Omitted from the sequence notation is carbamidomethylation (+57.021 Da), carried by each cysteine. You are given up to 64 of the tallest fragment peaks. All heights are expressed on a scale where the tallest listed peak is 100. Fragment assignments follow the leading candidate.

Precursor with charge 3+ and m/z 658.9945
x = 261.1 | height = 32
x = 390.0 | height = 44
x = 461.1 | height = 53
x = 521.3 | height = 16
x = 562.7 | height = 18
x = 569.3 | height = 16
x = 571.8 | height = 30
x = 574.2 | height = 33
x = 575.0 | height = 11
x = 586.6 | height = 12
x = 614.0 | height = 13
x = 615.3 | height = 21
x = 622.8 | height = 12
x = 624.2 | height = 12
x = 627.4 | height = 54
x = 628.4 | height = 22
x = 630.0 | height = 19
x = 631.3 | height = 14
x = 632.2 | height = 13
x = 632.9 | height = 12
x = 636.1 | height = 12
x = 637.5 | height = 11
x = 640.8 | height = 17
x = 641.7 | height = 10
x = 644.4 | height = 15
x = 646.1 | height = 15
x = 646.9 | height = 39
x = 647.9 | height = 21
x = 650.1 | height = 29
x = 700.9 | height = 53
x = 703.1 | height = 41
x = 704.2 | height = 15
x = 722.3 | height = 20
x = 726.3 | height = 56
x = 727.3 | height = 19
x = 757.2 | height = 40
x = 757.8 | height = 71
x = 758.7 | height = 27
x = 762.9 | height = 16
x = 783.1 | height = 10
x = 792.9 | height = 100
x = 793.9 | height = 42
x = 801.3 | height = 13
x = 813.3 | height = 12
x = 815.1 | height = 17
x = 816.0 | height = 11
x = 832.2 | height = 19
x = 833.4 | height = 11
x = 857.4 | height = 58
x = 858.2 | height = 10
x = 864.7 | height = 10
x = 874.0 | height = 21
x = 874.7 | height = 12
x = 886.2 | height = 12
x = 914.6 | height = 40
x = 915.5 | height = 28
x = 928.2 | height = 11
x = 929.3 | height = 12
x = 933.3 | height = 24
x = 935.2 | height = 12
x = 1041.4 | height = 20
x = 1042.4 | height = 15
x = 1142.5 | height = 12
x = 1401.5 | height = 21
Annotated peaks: y3 = 261.1 | y4 = 390.0 | y5 = 461.1 | b9²⁺ = 521.3 | b10-H2O²⁺ = 562.7 | b10²⁺ = 571.8 | y6 = 574.2 | y6 isotope = 575.0 | b11-H2O²⁺ = 627.4 | b11²⁺ = 636.1 | b12²⁺ = 700.9 | y7 = 703.1 | y7 isotope = 704.2 | b6 = 726.3 | b6 isotope = 727.3 | b13²⁺ = 757.8 | b14²⁺ = 792.9 | b7 = 813.3 | y8 = 832.2 | y8 isotope = 833.4 | b15²⁺ = 857.4 | y16²⁺ = 874.0 | b17²⁺ = 914.6 | b8 = 928.2 | y9 = 933.3 | b9 = 1041.4 | b9 isotope = 1042.4 | b10 = 1142.5
Candidates, best first:
- NLQQEISDLTEQ(deam)IAEGGK selected as M+1, 0.90
PTMs: deamidation on Q12 | Calculated monoisotopic mass: 1972.9589 Da | Measured neutral mass: 1973.962 Da (M+1 peak) | Stretches of unproven order: N1-L2, Q3-I6

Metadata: Proteins were subjected to digestion with trypsin. The technique used to fragment the peptides was CID. Fragment masses are of low resolution, good to about 0.5 m/z.